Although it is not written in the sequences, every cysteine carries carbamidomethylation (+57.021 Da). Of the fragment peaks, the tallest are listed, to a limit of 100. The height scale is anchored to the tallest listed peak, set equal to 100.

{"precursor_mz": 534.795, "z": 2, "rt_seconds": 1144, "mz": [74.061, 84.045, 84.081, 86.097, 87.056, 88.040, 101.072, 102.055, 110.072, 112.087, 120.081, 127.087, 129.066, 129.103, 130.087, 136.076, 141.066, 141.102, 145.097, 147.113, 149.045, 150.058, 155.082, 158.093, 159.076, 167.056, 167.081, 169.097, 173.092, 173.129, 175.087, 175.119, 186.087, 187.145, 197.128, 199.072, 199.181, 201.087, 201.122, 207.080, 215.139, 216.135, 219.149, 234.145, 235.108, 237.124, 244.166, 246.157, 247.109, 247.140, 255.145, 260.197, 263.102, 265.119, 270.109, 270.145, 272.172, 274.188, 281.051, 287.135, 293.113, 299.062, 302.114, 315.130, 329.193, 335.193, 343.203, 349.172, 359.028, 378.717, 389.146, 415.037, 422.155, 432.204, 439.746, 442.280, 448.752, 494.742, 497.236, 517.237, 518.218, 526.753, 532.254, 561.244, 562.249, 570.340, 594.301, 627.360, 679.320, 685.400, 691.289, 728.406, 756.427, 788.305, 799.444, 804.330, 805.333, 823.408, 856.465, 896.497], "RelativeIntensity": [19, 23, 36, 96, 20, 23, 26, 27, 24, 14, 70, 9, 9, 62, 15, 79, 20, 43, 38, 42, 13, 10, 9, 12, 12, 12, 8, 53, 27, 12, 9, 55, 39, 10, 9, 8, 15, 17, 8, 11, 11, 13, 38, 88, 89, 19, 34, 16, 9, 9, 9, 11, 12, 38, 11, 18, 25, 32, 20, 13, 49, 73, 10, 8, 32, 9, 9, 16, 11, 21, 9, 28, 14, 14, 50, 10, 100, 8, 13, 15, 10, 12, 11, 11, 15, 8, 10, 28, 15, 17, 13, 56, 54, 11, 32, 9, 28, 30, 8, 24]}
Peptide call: TAPATGQLPGR
Confidence: very strong, 98%
Also possible: none
Molecular formula: C45H77N15O15; Cleavages seen: 8 of 10; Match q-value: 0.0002; Species: Homo sapiens; Order taken from the database: T1-A2, P9-G10
Fragment ions: 175.119 [y1+ +R]; 329.193 [y3+ +PG]; 442.280 [y4+ +L]; 570.340 [y5+ +Q]; 627.360 [y6+ +G]; 728.406 [y7+ +T]; 799.444 [y8+ +A]; 896.497 [y9+ +P]; 448.752 [y9++]; 173.092 [b2+ +TA]; 270.145 [b3+ +P]; 158.093 [y1-NH3+]; 439.746 [y9-H2O++]; 155.082 [b2-H2O+]; 74.061 [a1+]; 145.097 [a2+]; 287.135 [internal-TGQ]; 84.045 [immonium Q-NH3]; 86.097 [immonium L/I]; 101.072 [immonium Q]; 112.087 [immonium R-NH3]

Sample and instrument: Species: Homo sapiens. The protein sample was treated with trypsin for digestion. The instrument in this experiment was Q Exactive HF; ions were fragmented by HCD.